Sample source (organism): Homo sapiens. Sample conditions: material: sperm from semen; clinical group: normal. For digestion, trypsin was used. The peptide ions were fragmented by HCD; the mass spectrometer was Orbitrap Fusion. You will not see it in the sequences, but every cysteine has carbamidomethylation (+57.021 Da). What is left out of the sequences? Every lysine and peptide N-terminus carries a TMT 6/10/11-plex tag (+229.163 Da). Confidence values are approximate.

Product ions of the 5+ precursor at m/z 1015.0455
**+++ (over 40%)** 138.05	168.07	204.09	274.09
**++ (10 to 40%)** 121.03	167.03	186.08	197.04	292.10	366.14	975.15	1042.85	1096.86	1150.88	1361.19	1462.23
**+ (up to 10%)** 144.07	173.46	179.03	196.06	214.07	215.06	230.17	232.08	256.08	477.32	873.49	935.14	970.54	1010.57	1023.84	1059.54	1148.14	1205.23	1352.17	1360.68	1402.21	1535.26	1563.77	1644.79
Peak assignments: nothing assigned
Proposed peptides: no confident match
Precursor neutral mass: 5070.191 Da